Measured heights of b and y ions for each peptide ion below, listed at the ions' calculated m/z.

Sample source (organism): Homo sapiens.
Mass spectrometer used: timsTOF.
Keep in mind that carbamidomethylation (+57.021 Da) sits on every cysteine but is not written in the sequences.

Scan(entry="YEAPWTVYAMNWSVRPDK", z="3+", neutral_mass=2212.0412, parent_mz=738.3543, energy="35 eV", mzs=[293.113,359.193,364.150,444.240,566.782,614.362,683.832,733.366,783.890,887.473,925.456,960.975,1001.516,1025.496,1081.499], intensities=[14,31,52,77,100,52,71,56,41,53,52,69,27,65,52], label=["b2","y3","b3","y7++","y9++","y5","y11++","y12++","y13++","y7","y15++","y16++","y8","y17++","b9"])

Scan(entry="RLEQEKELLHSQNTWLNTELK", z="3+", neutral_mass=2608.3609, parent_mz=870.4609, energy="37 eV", mzs=[260.197,527.294,638.854,656.336,913.474,913.476,1106.074,1139.642,1232.135], intensities=[74,100,50,18,53,74,63,37,18], label=["y2","b4","b10++","b5","b7","y15++","y18++","b9","b20++"])

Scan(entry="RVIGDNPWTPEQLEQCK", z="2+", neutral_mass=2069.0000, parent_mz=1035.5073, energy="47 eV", mzs=[307.143,435.202,541.309,564.245,655.352,938.484,1031.483,1039.532,1132.530], intensities=[45,47,51,23,87,62,100,8,23], label=["y2","y3","b5","y4","b6","b8","y8","b9","y9"])

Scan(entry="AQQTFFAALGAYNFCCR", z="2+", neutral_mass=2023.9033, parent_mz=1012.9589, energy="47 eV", mzs=[328.162,429.209,495.180,576.278,723.346,756.292,794.383,865.420,919.355,978.504,990.392,1047.413,1160.498,1231.535,1302.572,1449.640], intensities=[66,37,78,78,54,41,44,17,50,100,19,50,32,17,45,35], label=["b3","b4","y3","b5","b6","y5","b7","b8","y6","b9","y7","y8","y9","y10","y11","y12"])